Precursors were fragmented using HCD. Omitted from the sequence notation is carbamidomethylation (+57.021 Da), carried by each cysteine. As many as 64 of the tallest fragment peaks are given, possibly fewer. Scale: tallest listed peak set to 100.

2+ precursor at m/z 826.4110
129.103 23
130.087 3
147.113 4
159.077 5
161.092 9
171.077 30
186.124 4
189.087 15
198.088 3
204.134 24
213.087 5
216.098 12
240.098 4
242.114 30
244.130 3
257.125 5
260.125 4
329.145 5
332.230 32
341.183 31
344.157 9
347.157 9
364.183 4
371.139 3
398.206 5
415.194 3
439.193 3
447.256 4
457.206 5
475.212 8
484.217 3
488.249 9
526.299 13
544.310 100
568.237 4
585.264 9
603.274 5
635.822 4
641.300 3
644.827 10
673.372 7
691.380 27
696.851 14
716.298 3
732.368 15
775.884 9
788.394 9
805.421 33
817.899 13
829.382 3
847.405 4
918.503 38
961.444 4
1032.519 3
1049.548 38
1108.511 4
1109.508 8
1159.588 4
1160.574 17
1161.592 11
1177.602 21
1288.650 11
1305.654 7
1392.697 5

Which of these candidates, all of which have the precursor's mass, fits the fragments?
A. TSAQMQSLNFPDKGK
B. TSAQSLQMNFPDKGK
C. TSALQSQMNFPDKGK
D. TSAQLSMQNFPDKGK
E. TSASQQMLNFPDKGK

E, which is TSASQQMLNFPDKGK.

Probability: 99%
Peaks accounted for: y1-H2O = 129.103 | y1-NH3 = 130.087 | y1 = 147.113 | int(SA) = 159.077 | a2 = 161.092 | b2-H2O = 171.077 | y2-H2O = 186.124 | b2 = 189.087 | int(SQ-H2O) = 198.088 | y2 = 204.134 | int(PD) = 213.087 | int(SQ) = 216.098 | b3-H2O = 242.114 | int(DK) = 244.130 | int(QQ) = 257.125 | b3 = 260.125 | b4-H2O = 329.145 | y3 = 332.230 | int(PDK) = 341.183 | int(SQQ) = 344.157 | b4 = 347.157 | int(PDKG) = 398.206 | int(ASQQ) = 415.194 | y4 = 447.256 | b5-H2O = 457.206 | b5 = 475.212 | int(FPDK) = 488.249 | y5-H2O = 526.299 | y5 = 544.310 | b6-H2O = 585.264 | b6 = 603.274 | y11-NH3^2 = 644.827 | y6-H2O = 673.372 | y6 = 691.380 | y12^2 = 696.851 | b7-H2O = 716.298 | y13^2 = 732.368 | y14^2 = 775.884 | y7-NH3 = 788.394 | y7 = 805.421 | parent-NH3^2 = 817.899 | b8-H2O = 829.382 | b8 = 847.405 | y8 = 918.503 | b9 = 961.444 | y9-NH3 = 1032.519 | y9 = 1049.548 | b10 = 1108.511 | y10-H2O = 1159.588 | y10-NH3 = 1160.574 | y10 = 1177.602 | y11-NH3 = 1288.650 | y11 = 1305.654 | y12 = 1392.697